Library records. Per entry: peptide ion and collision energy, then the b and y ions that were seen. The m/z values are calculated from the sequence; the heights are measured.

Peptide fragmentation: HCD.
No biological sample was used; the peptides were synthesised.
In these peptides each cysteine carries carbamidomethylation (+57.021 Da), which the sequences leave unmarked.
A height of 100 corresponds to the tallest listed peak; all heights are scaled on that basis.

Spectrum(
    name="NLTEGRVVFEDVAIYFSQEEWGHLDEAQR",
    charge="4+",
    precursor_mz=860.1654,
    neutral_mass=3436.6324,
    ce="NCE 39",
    peakList={175.119: (51, "y1"), 228.134: (50, "b2"), 252.132: (7, "y4++"), 303.178: (17, "y2"), 309.154: (4, "y8+++"), 329.182: (13, "b3"), 374.215: (41, "y3"), 434.717: (12, "y7++"), 463.228: (14, "y8++"), 503.257: (73, "y4"), 556.268: (13, "y9++"), 618.284: (51, "y5"), 630.815: (19, "b11++"), 632.283: (4, "y15+++"), 671.347: (16, "b6"), 680.349: (7, "b12++"), 685.310: (12, "y11++"), 731.368: (50, "y6"), 770.416: (16, "b7"), 792.856: (28, "y13++"), 866.390: (15, "y14++"), 868.427: (40, "y7"), 869.484: (41, "b8"), 925.449: (100, "y8"), 927.475: (8, "b16++"), 947.921: (12, "y15++"), 1016.552: (14, "b9"), 1111.528: (58, "y9"), 1145.595: (6, "b10"), 1240.571: (35, "y10"), 1260.622: (79, "b11"), 1369.613: (17, "y11"), 1430.727: (17, "b13"), 1731.772: (8, "y14")}
)

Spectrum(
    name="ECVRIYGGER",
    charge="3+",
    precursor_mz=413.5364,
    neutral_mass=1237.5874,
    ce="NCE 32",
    peakList={175.119: (34, "y1"), 181.095: (1, "y3++"), 209.606: (1, "y4++"), 273.129: (1, "b4++"), 290.081: (2, "b2"), 291.138: (1, "y5++"), 304.162: (3, "y2"), 361.183: (11, "y3"), 418.204: (100, "y4"), 425.730: (51, "y7++"), 475.264: (56, "y8++"), 545.250: (5, "b4"), 555.280: (27, "y9++"), 581.268: (37, "y5"), 658.334: (2, "b5"), 694.352: (13, "y6"), 935.440: (1, "b8")}
)

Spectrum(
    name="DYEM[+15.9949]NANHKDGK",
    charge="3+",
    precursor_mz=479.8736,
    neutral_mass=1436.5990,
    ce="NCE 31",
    peakList={147.113: (14, "y1"), 204.134: (94, "y2"), 279.098: (43, "b2"), 319.161: (32, "y3"), 442.223: (27, "y8++"), 447.256: (13, "y4"), 515.740: (60, "y9++"), 580.262: (100, "y10++"), 584.315: (30, "y5"), 698.358: (29, "y6"), 883.438: (36, "y8")}
)

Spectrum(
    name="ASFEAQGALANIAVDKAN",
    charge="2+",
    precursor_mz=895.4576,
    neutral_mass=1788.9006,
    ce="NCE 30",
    peakList={133.061: (4, "y1"), 159.076: (6, "b2"), 204.098: (3, "y2"), 306.145: (14, "b3"), 332.193: (33, "y3"), 435.187: (59, "b4"), 447.220: (78, "y4"), 506.225: (33, "b5"), 546.288: (41, "y5"), 617.325: (71, "y6"), 634.283: (18, "b6"), 642.849: (3, "y13++"), 678.367: (4, "y14++"), 691.305: (13, "b7"), 730.409: (19, "y7"), 762.342: (22, "b8"), 816.423: (5, "y16++"), 829.431: (3, "b17++"), 844.452: (34, "y8"), 875.426: (18, "b9"), 915.489: (54, "y9"), 946.463: (7, "b10"), 1028.573: (46, "y10"), 1060.506: (7, "b11"), 1099.611: (23, "y11"), 1156.632: (100, "y12"), 1173.590: (13, "b12"), 1244.627: (4, "b13"), 1284.691: (30, "y13"), 1355.728: (38, "y14"), 1484.770: (7, "y15")}
)

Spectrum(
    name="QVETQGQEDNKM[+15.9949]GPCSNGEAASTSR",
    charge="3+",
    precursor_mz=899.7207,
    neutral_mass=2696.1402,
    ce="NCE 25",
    peakList={228.134: (34, "b2"), 262.151: (7, "y2"), 357.177: (18, "b3"), 363.199: (8, "y3"), 450.231: (17, "y4"), 458.225: (16, "b4"), 521.268: (15, "y5"), 586.283: (12, "b5"), 592.305: (23, "y6"), 618.767: (24, "y12++"), 643.305: (6, "b6"), 647.278: (22, "y13++"), 720.796: (9, "y14++"), 778.369: (24, "y8"), 784.843: (14, "y15++"), 841.865: (25, "y16++"), 892.412: (18, "y9"), 963.899: (35, "y18++"), 979.444: (19, "y10"), 1027.929: (12, "y19++"), 1056.439: (100, "y20++"), 1120.469: (19, "y21++"), 1170.993: (35, "y22++"), 1235.514: (56, "y23++"), 1236.527: (56, "y12"), 1293.549: (11, "y13")}
)

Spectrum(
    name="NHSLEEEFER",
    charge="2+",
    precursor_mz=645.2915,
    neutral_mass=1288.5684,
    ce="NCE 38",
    peakList={175.119: (44, "y1"), 252.109: (100, "b2"), 304.162: (5, "y2"), 339.141: (13, "b3"), 451.230: (17, "y3"), 452.225: (4, "b4"), 580.273: (15, "y4"), 581.268: (4, "b5"), 588.270: (7, "y9++"), 709.315: (18, "y5"), 710.310: (5, "b6"), 838.358: (21, "y6"), 839.353: (7, "b7"), 951.442: (27, "y7"), 986.421: (1, "b8"), 1038.474: (59, "y8"), 1175.533: (1, "y9")}
)

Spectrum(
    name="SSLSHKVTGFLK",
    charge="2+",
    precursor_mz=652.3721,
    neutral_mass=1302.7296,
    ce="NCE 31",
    peakList={147.113: (80, "y1"), 175.071: (13, "b2"), 260.197: (40, "y2"), 288.155: (13, "b3"), 375.187: (8, "b4"), 407.265: (7, "y3"), 464.287: (16, "y4"), 465.282: (47, "y8++"), 508.798: (71, "y9++"), 512.246: (21, "b5"), 522.777: (16, "b10++"), 565.334: (100, "y5"), 565.340: (100, "y10++"), 579.319: (23, "b11++"), 608.856: (22, "y11++"), 640.341: (27, "b6"), 664.403: (46, "y6"), 739.410: (25, "b7"), 792.498: (55, "y7"), 840.457: (11, "b8"), 897.479: (8, "b9"), 929.557: (37, "y8"), 1016.589: (42, "y9"), 1044.547: (40, "b10"), 1157.631: (29, "b11")}
)

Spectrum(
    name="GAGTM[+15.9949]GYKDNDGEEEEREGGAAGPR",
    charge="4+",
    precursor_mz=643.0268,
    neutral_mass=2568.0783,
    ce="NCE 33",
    peakList={129.066: (22, "b2"), 175.119: (5, "y1"), 186.087: (13, "b3"), 200.619: (2, "y4++"), 272.172: (2, "y2"), 287.135: (8, "b4"), 329.193: (9, "y3"), 400.230: (8, "y4"), 434.170: (3, "b5"), 435.731: (10, "y9++"), 500.252: (40, "y10++"), 564.773: (34, "y11++"), 585.310: (7, "y7"), 629.295: (87, "y12++"), 639.284: (29, "y18+++"), 654.255: (2, "b7"), 693.638: (13, "y19+++"), 693.816: (30, "y13++"), 712.646: (56, "y20+++"), 714.353: (8, "y8"), 722.327: (100, "y14++"), 761.657: (58, "y21+++"), 779.840: (31, "y15++"), 795.340: (20, "y22+++"), 814.347: (47, "y23+++"), 836.862: (22, "y16++"), 894.375: (38, "y17++"), 958.422: (15, "y18++"), 1039.954: (3, "y19++"), 1068.465: (6, "y20++")}
)

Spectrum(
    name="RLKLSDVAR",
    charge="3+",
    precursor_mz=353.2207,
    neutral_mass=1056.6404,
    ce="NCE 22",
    peakList={175.119: (15, "y1"), 246.156: (26, "y2"), 256.189: (43, "b4++"), 270.192: (11, "b2"), 299.705: (19, "b5++"), 345.224: (51, "y3"), 357.219: (54, "b6++"), 398.287: (62, "b3"), 406.753: (5, "b7++"), 460.251: (53, "y4"), 511.371: (15, "b4"), 547.283: (100, "y5"), 598.404: (8, "b5"), 660.367: (12, "y6")}
)